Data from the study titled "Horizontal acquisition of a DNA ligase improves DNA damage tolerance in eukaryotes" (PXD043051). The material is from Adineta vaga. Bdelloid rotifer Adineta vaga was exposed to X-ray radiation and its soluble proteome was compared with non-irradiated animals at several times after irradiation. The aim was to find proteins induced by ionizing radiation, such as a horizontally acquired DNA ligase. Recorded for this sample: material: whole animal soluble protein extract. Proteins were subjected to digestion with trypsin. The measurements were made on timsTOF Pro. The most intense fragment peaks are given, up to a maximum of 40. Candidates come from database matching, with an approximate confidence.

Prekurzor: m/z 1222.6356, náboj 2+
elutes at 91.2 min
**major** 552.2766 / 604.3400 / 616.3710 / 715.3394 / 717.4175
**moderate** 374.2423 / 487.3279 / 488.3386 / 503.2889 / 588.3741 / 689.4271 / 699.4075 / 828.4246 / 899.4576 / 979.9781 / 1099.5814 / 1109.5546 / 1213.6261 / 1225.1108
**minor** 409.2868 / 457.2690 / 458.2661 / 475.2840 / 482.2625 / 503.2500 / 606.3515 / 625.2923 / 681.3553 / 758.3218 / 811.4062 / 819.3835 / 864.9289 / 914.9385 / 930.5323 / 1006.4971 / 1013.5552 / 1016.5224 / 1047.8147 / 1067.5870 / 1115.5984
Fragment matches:
* 552.28 = y(4)
* 715.34 = y(5) +Y
* 828.42 = y(6) +L
* 899.46 = y(7) +A
* 1099.58 = y(9) +SL
* 1109.55 = y(19)^2
* 374.24 = b(3) +LLF
* 487.33 = b(4) +I
* 616.37 = b(5) +E
* 717.42 = b(6) +T
* 1016.52 = b(9) +PDS
* 1115.60 = b(10) +V
* 811.41 = y(6)-NH3
* 699.41 = b(6)-H2O
* 588.37 = a(5)
* 689.43 = a(6)
* 1213.63 = precursor-H2O^2
* 503.29 = int(LFIE)
Sequences that fit:
  LLFIETPDSVETSLALYNYQK: very strong
Modifications: none | Elemental formula: C113H174N24O36 | Precursor mass error: +1.8 ppm | Explained intensity: 69% | Bond coverage: 12 of 20 | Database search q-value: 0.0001 | Neutral mass: 2443.257 Da